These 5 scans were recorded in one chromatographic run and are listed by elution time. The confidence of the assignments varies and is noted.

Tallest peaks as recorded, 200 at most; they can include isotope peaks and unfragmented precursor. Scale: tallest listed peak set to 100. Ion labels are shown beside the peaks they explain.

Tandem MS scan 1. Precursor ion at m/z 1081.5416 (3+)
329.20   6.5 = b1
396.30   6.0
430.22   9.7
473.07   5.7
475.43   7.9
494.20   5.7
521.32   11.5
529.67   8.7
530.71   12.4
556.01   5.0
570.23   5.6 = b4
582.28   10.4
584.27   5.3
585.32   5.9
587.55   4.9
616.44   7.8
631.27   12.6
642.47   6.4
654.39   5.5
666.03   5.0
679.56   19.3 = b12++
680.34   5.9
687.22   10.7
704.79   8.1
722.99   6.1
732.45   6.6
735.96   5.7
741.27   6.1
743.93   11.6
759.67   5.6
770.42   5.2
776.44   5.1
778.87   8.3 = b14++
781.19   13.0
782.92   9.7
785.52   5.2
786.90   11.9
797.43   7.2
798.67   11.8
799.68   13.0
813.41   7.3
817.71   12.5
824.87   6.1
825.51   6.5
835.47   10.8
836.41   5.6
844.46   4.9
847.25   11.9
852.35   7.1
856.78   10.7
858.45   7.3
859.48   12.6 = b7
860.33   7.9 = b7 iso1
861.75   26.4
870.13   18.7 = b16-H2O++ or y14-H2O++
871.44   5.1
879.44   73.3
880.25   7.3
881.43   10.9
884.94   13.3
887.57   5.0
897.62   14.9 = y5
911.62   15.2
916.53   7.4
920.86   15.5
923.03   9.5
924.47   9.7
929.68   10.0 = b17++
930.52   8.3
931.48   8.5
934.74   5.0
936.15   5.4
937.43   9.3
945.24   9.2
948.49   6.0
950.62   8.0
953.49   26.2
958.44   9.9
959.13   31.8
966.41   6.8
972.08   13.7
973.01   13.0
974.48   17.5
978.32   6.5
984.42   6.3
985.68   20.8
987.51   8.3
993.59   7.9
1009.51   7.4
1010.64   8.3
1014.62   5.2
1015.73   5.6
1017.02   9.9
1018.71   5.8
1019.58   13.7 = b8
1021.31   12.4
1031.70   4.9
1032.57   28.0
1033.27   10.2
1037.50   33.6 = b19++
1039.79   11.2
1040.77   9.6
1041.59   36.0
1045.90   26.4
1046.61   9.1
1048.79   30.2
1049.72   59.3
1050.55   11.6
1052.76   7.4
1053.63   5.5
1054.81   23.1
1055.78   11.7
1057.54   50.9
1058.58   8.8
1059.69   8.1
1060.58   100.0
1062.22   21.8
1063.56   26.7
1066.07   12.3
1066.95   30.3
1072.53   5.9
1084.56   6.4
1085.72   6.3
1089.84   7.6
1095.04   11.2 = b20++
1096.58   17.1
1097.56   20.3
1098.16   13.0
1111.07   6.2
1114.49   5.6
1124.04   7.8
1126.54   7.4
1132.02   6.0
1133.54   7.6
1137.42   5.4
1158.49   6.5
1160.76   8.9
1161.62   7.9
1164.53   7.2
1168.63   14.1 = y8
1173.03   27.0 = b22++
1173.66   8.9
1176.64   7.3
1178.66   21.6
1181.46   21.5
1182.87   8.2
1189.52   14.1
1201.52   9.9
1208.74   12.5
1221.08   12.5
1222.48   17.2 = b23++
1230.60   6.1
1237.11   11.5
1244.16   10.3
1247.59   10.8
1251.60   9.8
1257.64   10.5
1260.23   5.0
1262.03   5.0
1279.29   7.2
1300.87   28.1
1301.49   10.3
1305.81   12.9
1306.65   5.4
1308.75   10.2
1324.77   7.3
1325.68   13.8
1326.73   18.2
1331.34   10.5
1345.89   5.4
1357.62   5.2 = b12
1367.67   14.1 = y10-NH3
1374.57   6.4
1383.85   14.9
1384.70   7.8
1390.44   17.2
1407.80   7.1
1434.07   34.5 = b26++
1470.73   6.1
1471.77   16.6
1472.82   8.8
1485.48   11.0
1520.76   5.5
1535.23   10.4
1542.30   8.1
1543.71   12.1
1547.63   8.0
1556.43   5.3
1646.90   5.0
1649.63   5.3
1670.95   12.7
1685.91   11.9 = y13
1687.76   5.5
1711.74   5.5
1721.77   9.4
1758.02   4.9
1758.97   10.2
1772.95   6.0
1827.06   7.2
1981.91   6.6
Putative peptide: [+229.1629]-VSGPSSDC[+57.0215]GSHGQASITTDDGVVFQFK[+229.1629] at M+1 - 90%
Mods: a TMT 6/10/11-plex tag on the N-terminus, carbamidomethylation on C8 and a TMT 6/10/11-plex tag on K27
Explained intensity: 12%
From protein: E3 ubiquitin-protein ligase MYCBP2 (MYCBP2, O75592)
Order taken from the database: S2-P4, S5-D7, G9-G12, Q13-A14, S15-T17, T18-D19, G21-V22, F24-F26

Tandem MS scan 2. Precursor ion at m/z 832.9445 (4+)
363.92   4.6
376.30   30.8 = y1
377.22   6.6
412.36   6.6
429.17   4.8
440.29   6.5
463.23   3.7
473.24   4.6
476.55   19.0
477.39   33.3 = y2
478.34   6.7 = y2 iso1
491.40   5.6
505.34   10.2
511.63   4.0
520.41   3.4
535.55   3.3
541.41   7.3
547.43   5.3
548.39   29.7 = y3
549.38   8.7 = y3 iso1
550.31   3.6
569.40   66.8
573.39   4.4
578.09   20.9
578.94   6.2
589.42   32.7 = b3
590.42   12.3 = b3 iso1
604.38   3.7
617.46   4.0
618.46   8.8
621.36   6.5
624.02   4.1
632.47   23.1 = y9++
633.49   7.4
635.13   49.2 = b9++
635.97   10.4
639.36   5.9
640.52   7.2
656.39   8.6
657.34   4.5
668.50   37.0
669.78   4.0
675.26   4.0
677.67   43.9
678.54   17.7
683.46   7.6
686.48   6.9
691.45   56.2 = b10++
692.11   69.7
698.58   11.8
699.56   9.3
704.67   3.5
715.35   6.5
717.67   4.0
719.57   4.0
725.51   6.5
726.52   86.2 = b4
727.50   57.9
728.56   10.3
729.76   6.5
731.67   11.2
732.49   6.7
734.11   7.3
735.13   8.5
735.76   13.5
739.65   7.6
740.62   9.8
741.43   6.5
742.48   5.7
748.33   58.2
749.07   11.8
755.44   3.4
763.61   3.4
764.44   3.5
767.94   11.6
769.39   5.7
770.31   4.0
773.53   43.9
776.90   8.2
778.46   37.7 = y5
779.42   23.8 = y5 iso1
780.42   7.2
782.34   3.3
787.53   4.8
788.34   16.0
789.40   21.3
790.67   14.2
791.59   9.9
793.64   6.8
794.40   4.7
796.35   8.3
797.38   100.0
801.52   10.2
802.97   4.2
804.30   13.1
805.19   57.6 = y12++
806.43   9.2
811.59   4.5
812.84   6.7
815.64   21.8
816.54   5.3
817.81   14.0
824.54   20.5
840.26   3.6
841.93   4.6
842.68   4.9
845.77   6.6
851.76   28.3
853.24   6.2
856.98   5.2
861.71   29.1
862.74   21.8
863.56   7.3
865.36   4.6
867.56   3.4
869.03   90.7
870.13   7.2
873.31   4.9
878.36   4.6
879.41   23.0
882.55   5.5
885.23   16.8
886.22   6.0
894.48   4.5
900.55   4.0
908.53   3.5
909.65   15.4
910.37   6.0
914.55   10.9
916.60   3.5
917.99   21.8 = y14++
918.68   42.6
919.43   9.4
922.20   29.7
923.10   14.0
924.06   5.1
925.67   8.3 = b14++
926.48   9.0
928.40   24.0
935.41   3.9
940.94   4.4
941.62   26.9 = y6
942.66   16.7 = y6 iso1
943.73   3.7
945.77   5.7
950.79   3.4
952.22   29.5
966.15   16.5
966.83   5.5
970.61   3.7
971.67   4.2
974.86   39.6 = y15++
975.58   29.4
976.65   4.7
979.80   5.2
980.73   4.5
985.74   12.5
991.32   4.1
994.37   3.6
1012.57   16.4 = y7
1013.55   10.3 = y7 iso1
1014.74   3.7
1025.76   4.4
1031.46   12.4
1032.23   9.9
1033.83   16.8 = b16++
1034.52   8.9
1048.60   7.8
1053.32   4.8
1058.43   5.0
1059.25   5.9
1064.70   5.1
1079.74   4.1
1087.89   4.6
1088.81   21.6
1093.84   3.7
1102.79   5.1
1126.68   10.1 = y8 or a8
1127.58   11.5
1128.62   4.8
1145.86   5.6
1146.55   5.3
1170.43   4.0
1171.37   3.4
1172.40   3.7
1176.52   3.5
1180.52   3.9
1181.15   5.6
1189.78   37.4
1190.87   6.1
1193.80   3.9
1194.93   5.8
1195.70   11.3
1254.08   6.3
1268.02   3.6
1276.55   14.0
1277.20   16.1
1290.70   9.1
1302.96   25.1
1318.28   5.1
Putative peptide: [+229.1629]-FVIHPESN[+0.9840]NLIIIETDHNAYTEATK[+229.1629] - 55%; or [+229.1629]-FVIHPESNN[+0.9840]LIIIETDHNAYTEATK[+229.1629] - 35%
These differ only in where the modification sits.
From protein: Splicing factor 3B subunit 3 (SF3B3, Q15393)

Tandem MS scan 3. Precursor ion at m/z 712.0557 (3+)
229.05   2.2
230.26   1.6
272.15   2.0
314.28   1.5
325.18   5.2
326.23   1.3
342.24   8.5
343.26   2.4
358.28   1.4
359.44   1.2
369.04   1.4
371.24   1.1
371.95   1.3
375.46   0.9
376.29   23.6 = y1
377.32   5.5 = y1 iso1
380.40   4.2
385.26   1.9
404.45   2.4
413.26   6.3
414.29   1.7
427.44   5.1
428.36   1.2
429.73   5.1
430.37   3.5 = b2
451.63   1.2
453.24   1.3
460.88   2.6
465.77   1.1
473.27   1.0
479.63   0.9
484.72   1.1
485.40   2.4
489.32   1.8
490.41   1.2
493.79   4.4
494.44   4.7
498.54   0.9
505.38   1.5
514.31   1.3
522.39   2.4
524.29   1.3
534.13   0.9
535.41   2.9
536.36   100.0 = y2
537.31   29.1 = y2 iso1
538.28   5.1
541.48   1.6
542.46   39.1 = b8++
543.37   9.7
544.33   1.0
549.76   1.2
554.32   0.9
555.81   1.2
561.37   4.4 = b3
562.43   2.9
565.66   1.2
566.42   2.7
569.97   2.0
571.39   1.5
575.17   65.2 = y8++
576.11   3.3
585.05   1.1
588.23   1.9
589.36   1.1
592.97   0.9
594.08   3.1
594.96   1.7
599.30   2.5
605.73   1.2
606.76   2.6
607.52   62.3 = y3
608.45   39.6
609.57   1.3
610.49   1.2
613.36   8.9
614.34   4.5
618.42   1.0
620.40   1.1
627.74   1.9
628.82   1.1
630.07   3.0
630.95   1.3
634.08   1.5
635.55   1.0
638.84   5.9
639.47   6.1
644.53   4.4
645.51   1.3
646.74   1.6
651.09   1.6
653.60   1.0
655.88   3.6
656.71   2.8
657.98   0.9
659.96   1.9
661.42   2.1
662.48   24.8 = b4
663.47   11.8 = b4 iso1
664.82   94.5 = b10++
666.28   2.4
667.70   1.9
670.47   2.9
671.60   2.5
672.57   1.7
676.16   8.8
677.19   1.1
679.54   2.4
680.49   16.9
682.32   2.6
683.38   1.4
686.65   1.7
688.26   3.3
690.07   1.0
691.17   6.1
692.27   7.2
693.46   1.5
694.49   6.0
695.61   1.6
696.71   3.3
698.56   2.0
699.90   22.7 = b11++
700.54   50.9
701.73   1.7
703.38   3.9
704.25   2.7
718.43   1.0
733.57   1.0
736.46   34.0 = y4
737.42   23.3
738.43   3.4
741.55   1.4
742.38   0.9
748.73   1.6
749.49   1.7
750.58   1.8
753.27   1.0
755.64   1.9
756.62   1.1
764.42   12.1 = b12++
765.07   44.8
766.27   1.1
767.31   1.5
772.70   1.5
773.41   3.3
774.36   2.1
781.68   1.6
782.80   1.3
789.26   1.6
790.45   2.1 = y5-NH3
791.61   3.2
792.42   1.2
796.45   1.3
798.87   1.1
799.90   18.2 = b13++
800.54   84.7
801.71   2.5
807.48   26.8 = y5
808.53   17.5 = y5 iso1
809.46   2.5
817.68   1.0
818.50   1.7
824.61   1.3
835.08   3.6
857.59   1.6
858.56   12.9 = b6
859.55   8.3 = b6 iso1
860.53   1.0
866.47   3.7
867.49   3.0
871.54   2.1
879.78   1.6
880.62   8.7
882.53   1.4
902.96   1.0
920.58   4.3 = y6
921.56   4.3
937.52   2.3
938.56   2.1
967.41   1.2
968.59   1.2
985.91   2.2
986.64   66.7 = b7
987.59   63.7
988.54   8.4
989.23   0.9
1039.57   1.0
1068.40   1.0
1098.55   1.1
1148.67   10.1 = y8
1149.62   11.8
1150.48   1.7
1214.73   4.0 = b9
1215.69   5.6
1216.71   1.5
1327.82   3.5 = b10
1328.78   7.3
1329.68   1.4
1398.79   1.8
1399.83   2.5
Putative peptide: [+229.1629]-SLMTPVQPMLAEAC[+57.0215]K[+229.1629] - 99%
Mods: a TMT 6/10/11-plex tag on the N-terminus, carbamidomethylation on C14 and a TMT 6/10/11-plex tag on K15
Explained intensity: 49%
From protein: DNA ligase 3 (LIG3, P49916)
Order taken from the database: S1-L2, P5-V6

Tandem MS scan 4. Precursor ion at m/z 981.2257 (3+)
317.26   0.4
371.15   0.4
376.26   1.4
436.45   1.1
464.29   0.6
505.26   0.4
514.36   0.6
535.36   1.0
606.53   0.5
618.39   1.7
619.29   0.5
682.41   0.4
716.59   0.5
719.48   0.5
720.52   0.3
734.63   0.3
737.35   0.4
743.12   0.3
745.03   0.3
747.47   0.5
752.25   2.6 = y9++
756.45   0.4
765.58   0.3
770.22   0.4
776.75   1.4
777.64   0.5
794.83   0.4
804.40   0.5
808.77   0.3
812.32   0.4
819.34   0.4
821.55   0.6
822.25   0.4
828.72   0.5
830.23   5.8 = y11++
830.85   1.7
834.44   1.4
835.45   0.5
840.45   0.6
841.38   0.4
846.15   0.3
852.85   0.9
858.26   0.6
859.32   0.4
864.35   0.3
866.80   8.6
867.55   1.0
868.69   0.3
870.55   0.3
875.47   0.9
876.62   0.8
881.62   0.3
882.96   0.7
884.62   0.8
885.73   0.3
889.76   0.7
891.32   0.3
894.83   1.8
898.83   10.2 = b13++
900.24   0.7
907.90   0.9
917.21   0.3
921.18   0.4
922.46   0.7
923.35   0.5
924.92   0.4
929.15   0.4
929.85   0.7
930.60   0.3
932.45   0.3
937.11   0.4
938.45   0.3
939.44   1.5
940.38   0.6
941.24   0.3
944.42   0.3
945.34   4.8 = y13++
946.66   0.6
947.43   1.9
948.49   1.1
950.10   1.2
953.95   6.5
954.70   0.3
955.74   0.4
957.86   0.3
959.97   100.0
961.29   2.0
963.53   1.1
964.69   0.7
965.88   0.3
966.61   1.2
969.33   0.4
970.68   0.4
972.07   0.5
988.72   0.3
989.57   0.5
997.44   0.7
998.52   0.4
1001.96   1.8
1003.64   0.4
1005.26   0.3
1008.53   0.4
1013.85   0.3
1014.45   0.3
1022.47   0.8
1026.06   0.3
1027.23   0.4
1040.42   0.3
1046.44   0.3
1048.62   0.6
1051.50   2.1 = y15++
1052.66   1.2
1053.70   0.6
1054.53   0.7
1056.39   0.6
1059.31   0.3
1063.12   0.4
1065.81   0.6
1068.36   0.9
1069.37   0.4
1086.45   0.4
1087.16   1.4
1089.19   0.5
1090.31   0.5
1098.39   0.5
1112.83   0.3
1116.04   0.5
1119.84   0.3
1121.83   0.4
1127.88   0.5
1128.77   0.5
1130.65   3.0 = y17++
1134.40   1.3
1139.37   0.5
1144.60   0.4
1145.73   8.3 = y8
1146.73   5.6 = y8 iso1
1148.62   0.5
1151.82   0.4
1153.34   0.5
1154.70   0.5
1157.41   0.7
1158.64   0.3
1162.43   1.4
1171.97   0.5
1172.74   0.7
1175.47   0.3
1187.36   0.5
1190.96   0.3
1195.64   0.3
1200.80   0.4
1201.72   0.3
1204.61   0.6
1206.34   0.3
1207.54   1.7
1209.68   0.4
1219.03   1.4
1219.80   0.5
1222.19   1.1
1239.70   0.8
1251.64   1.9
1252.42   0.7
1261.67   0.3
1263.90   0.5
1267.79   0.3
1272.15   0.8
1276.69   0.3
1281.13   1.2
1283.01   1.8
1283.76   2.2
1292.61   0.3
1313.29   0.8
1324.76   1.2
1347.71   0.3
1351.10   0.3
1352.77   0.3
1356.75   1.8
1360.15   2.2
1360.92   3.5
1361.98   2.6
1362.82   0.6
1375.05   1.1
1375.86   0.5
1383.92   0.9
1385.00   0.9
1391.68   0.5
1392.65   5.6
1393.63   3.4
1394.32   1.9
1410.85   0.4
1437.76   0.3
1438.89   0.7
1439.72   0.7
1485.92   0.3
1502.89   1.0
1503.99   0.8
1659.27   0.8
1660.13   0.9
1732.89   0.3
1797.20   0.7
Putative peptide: [+229.1629]-SFAM[+15.9949]SAVITEGVK[+229.1629]PTLSELEK[+229.1629] at M+1 - 99%
Mods: a TMT 6/10/11-plex tag on the N-terminus, oxidation on M4, a TMT 6/10/11-plex tag on K13 and a TMT 6/10/11-plex tag on K21
Explained intensity: 14%
From protein: Transcription elongation factor SPT5 (SUPT5H, O00267)
Order taken from the database: S1-M4, S5-A6, V7-I8, T9-E10, G11-V12, P14-K21

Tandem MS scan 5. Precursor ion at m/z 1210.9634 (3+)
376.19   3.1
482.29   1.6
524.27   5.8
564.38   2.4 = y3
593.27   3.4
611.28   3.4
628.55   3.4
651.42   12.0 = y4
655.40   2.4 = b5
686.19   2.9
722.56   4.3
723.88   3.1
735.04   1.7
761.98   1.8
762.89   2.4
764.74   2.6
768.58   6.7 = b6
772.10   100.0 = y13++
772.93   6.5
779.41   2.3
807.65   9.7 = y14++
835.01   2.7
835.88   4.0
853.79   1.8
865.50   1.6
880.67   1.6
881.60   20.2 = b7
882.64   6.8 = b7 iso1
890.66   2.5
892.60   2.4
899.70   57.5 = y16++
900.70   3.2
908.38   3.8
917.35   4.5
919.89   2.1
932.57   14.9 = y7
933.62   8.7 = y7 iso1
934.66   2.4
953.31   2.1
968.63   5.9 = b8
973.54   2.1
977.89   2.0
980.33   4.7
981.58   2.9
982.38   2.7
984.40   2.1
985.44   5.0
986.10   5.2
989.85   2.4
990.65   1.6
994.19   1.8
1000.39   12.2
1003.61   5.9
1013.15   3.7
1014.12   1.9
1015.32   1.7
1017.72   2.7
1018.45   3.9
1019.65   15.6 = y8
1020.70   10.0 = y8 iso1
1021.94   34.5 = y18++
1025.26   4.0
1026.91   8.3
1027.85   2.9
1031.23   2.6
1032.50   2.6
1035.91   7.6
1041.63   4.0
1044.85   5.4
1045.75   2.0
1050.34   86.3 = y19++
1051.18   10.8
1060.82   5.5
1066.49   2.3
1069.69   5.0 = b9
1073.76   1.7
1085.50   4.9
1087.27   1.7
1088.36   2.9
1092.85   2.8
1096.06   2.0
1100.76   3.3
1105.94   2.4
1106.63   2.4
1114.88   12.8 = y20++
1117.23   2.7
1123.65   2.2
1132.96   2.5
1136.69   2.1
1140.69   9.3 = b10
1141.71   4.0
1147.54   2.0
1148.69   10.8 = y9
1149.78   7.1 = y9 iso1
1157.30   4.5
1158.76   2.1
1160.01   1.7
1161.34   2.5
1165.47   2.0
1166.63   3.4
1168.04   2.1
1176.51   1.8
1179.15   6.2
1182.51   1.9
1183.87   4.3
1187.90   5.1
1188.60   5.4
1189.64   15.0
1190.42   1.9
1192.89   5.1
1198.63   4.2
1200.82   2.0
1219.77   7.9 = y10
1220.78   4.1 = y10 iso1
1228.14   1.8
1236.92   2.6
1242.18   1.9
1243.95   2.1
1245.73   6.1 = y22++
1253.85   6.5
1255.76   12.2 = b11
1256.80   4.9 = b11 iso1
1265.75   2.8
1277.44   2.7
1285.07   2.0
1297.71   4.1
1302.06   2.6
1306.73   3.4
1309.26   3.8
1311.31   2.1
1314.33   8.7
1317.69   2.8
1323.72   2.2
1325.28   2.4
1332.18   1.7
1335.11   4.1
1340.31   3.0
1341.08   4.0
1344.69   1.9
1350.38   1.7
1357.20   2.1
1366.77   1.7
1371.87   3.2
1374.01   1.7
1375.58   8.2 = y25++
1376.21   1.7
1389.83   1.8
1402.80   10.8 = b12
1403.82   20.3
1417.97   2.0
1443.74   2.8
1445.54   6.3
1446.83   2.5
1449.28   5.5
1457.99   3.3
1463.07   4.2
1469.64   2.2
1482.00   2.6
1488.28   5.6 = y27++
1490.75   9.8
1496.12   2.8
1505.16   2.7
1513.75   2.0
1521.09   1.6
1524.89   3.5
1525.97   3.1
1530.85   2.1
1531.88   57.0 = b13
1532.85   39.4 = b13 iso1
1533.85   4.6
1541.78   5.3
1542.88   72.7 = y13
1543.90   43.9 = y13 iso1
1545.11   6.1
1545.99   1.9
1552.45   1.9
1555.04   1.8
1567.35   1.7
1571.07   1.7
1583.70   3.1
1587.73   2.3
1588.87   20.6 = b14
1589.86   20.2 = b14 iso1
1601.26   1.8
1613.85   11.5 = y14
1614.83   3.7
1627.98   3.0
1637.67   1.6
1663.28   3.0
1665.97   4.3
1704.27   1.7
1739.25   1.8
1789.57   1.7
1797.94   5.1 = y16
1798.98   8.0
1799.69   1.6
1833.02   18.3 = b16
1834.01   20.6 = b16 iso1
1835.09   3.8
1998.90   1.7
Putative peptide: [+229.1629]-ATGPVLISTADFEGPM[+15.9949]PSAPPEAESPLASTSK[+229.1629] at M+1 - 99%
Mods: a TMT 6/10/11-plex tag on the N-terminus, oxidation on M16 and a TMT 6/10/11-plex tag on K32
Explained intensity: 60%
From protein: Biorientation of chromosomes in cell division protein 1-like 1 (BOD1L1, Q8NFC6)
Order taken from the database: A1-V5, P15-M16, P17-S18, P20-E22, P26-A28, T30-K32

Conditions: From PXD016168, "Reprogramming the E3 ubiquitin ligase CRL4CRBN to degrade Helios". The sample originates from Homo sapiens. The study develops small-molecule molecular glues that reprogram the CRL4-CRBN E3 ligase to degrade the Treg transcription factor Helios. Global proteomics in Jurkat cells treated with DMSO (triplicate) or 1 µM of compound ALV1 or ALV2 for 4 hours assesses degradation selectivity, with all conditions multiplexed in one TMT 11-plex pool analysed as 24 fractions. Recorded for this sample: run type: fraction series; strain: Jurkat; material: cells; health: T-cell acute lymphoblastic leukemia cell line; time: 4 hours; tmt channels: vehicle (DMSO) x3, ALV1 1 µM, ALV2 1 µM; fraction: 8. The protease used was trypsin. Which instrument and fragmentation? Orbitrap Fusion Lumos and CID. MS2 resolution: low (0.5 m/z tolerance).